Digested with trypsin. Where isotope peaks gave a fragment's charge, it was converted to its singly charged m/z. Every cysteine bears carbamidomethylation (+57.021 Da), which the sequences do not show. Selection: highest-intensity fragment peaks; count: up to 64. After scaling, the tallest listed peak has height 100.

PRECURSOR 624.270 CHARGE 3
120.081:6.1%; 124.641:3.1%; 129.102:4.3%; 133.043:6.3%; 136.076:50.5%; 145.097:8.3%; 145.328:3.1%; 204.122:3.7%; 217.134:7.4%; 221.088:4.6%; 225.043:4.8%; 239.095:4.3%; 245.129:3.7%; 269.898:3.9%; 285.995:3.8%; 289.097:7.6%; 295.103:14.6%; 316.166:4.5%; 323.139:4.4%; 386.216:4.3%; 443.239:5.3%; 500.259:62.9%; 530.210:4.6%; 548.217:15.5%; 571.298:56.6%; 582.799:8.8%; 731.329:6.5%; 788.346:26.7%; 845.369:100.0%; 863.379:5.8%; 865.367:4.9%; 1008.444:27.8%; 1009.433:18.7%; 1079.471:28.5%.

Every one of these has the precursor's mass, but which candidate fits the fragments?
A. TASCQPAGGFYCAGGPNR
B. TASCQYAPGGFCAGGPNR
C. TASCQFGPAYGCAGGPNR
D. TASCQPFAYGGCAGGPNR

Answer: D (TASCQPFAYGGCAGGPNR).

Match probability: 0.99
Fragment ions:
* 120.081 = Imm-F
* 133.043 = Imm-C(cam)
* 136.076 = Imm-Y
* 145.097 = a(2)
* 217.134 = PF-28 internal
* 245.129 = PF internal
* 289.097 = CQ internal
* 316.166 = PFA internal
* 386.216 = y(3)
* 443.239 = y(4)
* 500.259 = y(5)
* 530.210 = b(5)-18
* 548.217 = b(5)
* 571.298 = y(6)
* 731.329 = y(7)
* 788.346 = y(8)
* 845.369 = y(9)
* 863.379 = b(8)
* 1008.444 = y(10)
* 1079.471 = y(11)